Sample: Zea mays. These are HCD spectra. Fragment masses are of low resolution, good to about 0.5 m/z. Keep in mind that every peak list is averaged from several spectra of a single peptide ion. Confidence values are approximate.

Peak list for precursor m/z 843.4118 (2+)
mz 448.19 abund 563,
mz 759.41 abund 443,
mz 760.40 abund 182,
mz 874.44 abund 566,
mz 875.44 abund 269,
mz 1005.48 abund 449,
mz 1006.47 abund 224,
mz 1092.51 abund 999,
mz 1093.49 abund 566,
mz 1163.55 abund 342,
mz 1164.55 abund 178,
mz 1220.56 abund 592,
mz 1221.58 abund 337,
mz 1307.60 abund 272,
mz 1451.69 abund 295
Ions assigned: y4+ (448.19), y7+ (759.41), y7+ M+1 (760.40), y8+ (874.44), y8+ M+1 (875.44), y9+ (1005.48), y9+ M+1 (1006.47), y10+ (1092.51), y10+ M+1 (1093.49), y11+ (1163.55), y11+ M+1 (1164.55), y12+ (1220.56), y12+ M+1 (1221.58), y13+ (1307.60), y15+ (1451.69)
Putative IDs:
1. SFSGSGASMDIVVSSVR - 0.99
Molecular formula: C70H116N20O26S
Matched intensity: 100%
Residues the ladder does not order: S1-F2, S3-G4, I11-V13, S14-R17